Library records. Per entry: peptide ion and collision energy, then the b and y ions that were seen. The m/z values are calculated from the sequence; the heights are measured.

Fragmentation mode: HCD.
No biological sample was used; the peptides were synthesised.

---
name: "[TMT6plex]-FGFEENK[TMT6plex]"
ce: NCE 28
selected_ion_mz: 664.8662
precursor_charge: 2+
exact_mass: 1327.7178
peak_list:
- [376.28, 43, "y1"]
- [377.24, 86, "b1"]
- [434.26, 35, "b2"]
- [490.32, 65, "y2"]
- [581.33, 41, "b3"]
- [619.36, 76, "y3"]
- [710.37, 48, "b4"]
- [748.40, 40, "y4"]
- [895.47, 18, "y5"]
- [952.49, 100, "y6"]
- [953.46, 50, "b6"]

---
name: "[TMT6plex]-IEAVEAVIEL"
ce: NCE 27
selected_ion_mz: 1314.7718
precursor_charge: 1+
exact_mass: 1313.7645
peak_list:
- [343.25, 6, "b1"]
- [472.30, 9, "b2"]
- [543.33, 13, "b3"]
- [642.40, 27, "b4"]
- [771.45, 33, "b5"]
- [842.48, 57, "b6"]
- [941.55, 100, "b7"]
- [1054.63, 61, "b8"]
- [1183.68, 42, "b9"]

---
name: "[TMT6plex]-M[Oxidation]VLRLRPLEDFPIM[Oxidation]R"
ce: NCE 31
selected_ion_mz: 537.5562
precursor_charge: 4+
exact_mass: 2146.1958
peak_list:
- [175.12, 21, "y1"]
- [266.65, 21, "y4(2+)"]
- [371.24, 4, "b7(3+)"]
- [373.23, 4, "b4(2+)"]
- [435.24, 4, "y3"]
- [451.95, 8, "b9(3+)"]
- [490.29, 100, "b10(3+)"]
- [532.29, 29, "y4"]
- [539.31, 21, "b11(3+)"]
- [571.66, 12, "b12(3+)"]
- [609.36, 21, "b13(3+)"]
- [658.37, 8, "b14(3+)"]
- [679.36, 33, "y5"]
- [734.93, 4, "b10(2+)"]
- [794.39, 4, "y6"]
- [808.46, 4, "b11(2+)"]

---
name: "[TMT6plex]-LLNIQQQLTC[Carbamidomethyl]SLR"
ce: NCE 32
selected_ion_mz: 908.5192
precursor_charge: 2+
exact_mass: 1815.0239
peak_list:
- [175.12, 55, "y1"]
- [288.20, 10, "y2"]
- [343.25, 100, "b1"]
- [375.24, 9, "y3"]
- [456.34, 50, "b2"]
- [535.27, 12, "y4"]
- [570.38, 51, "b3"]
- [636.31, 16, "y5"]
- [683.47, 34, "b4"]
- [749.40, 12, "y6"]
- [811.52, 35, "b5"]
- [939.58, 18, "b6"]
- [1005.51, 22, "y8"]
- [1067.64, 24, "b7"]
- [1133.57, 36, "y9"]
- [1180.73, 11, "b8"]
- [1246.66, 16, "y10"]
- [1281.77, 10, "b9"]
- [1360.70, 45, "y11"]
- [1473.78, 47, "y12"]

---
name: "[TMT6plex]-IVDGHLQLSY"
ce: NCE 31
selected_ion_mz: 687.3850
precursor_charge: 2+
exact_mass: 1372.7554
peak_list:
- [182.08, 2, "y1"]
- [269.11, 5, "y2"]
- [343.25, 3, "b1"]
- [376.22, 64, "b5(2+)"]
- [382.20, 1, "y3"]
- [432.76, 34, "b6(2+)"]
- [496.79, 100, "b7(2+)"]
- [510.26, 2, "y4"]
- [553.33, 17, "b8(2+)"]
- [557.35, 16, "b3"]
- [596.85, 8, "b9(2+)"]
- [614.37, 22, "b4"]
- [751.43, 34, "b5"]
- [864.51, 18, "b6"]
- [992.57, 4, "b7"]

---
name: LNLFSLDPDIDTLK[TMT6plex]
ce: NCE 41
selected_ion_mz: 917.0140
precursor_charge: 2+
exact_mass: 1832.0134
peak_list:
- [228.13, 100, "b2"]
- [341.22, 15, "b3"]
- [376.28, 47, "y1"]
- [489.36, 16, "y2"]
- [575.32, 1, "b5"]
- [590.41, 35, "y3"]
- [688.40, 1, "b6"]
- [705.43, 18, "y4"]
- [818.52, 12, "y5"]
- [933.55, 4, "y6"]
- [1030.60, 33, "y7"]
- [1145.63, 5, "y8"]
- [1258.71, 1, "y9"]
- [1345.74, 2, "y10"]

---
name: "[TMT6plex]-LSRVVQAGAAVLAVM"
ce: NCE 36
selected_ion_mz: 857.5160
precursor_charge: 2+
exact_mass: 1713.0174
peak_list:
- [150.06, 5, "y1"]
- [249.13, 7, "y2"]
- [343.25, 5, "b1"]
- [492.31, 2, "b7(2+)"]
- [520.82, 6, "b8(2+)"]
- [556.34, 26, "b9(2+)"]
- [591.86, 100, "b10(2+)"]
- [641.40, 88, "b11(2+)"]
- [697.94, 51, "b12(2+)"]
- [733.46, 29, "b13(2+)"]
- [782.99, 2, "b14(2+)"]
- [912.58, 1, "b6"]
- [1111.68, 2, "b9"]
- [1182.72, 8, "b10"]
- [1281.78, 5, "b11"]
- [1465.91, 1, "b13"]

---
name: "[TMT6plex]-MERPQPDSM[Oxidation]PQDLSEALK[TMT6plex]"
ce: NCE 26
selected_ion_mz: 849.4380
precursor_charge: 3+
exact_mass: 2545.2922
peak_list:
- [376.28, 25, "y1"]
- [489.36, 19, "y2"]
- [542.28, 100, "b7(2+)"]
- [560.40, 25, "y3"]
- [615.35, 25, "y9(2+)"]
- [646.35, 6, "b3"]
- [659.31, 25, "b9(2+)"]
- [689.44, 12, "y4"]
- [771.87, 12, "b11(2+)"]
- [776.47, 38, "y5"]
- [829.38, 62, "b12(2+)"]
- [838.42, 6, "y13(2+)"]
- [885.92, 25, "b13(2+)"]
- [889.56, 38, "y6"]
- [929.44, 12, "b14(2+)"]
- [993.96, 12, "b15(2+)"]
- [1004.58, 12, "y7"]
- [1029.48, 12, "b16(2+)"]
- [1086.02, 12, "b17(2+)"]
- [1229.69, 12, "y9"]
- [1317.61, 6, "b9"]
- [1463.76, 12, "y11"]

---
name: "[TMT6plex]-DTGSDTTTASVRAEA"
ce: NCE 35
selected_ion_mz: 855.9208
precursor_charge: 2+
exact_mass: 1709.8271
peak_list:
- [345.20, 85, "b1"]
- [446.24, 23, "y4"]
- [590.30, 15, "b4"]
- [632.34, 15, "y6"]
- [703.37, 15, "y7"]
- [705.33, 100, "b5"]
- [711.36, 54, "b12(2+)"]
- [806.37, 23, "b6"]
- [811.40, 54, "b14(2+)"]
- [907.42, 15, "b7"]
- [1006.52, 100, "y10"]
- [1008.47, 31, "b8"]
- [1166.54, 15, "b10"]
- [1265.60, 38, "y13"]
- [1366.64, 62, "y14"]

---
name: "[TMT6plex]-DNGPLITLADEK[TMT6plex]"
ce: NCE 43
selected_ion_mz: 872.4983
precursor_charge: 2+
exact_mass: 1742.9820
peak_list:
- [345.20, 100, "b1"]
- [376.28, 65, "y1"]
- [459.24, 65, "b2"]
- [505.32, 87, "y2"]
- [516.26, 68, "b3"]
- [613.31, 36, "b4"]
- [620.35, 23, "y3"]
- [691.38, 24, "y4"]
- [726.40, 75, "b5"]
- [804.47, 11, "y5"]
- [839.48, 30, "b6"]
- [905.51, 24, "y6"]
- [940.53, 14, "b7"]
- [1018.60, 5, "y7"]
- [1053.61, 4, "b8"]
- [1124.65, 2, "b9"]
- [1228.73, 2, "y9"]
- [1239.68, 3, "b10"]

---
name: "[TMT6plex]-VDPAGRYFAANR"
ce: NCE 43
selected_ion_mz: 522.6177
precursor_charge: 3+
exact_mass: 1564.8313
peak_list:
- [175.12, 32, "y1"]
- [289.16, 3, "y2"]
- [329.24, 20, "b1"]
- [360.20, 6, "y3"]
- [413.24, 6, "b6(2+)"]
- [431.24, 15, "y4"]
- [444.27, 100, "b2"]
- [449.24, 1, "y7(2+)"]
- [477.75, 2, "y8(2+)"]
- [494.77, 3, "b7(2+)"]
- [513.27, 2, "y9(2+)"]
- [541.32, 7, "b3"]
- [561.79, 67, "y10(2+)"]
- [568.31, 4, "b8(2+)"]
- [578.30, 14, "y5"]
- [603.83, 5, "b9(2+)"]
- [612.36, 5, "b4"]
- [639.35, 2, "b10(2+)"]
- [669.38, 2, "b5"]
- [696.37, 1, "b11(2+)"]
- [741.37, 12, "y6"]

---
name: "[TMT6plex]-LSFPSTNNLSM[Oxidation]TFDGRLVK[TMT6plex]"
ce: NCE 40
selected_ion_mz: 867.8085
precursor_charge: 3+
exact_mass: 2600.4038
peak_list:
- [343.25, 76, "b1"]
- [372.77, 3, "y4(2+)"]
- [376.28, 86, "y1"]
- [401.28, 98, "y5(2+)"]
- [430.29, 100, "b2"]
- [475.34, 27, "y2"]
- [532.33, 22, "y7(2+)"]
- [577.35, 83, "b3"]
- [582.85, 9, "y8(2+)"]
- [588.43, 27, "y3"]
- [674.41, 4, "b4"]
- [761.44, 22, "b5"]
- [801.55, 46, "y5"]
- [862.49, 15, "b6"]
- [916.58, 5, "y6"]
- [976.53, 16, "b7"]
- [1090.57, 31, "b8"]
- [1164.69, 12, "y8"]
- [1203.66, 8, "b9"]
- [1290.69, 8, "b10"]

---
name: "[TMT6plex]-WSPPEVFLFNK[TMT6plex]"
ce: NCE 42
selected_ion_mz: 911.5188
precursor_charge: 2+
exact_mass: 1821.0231
peak_list:
- [376.28, 43, "y1"]
- [416.25, 100, "b1"]
- [490.32, 40, "y2"]
- [503.28, 64, "b2"]
- [600.33, 3, "b3"]
- [637.39, 38, "y3"]
- [660.38, 4, "y9(2+)"]
- [750.47, 22, "y4"]
- [826.43, 17, "b5"]
- [925.50, 9, "b6"]
- [996.61, 7, "y6"]
- [1072.57, 6, "b7"]
- [1125.65, 3, "y7"]
- [1185.65, 2, "b8"]
- [1222.70, 8, "y8"]
- [1319.76, 10, "y9"]
- [1406.79, 2, "y10"]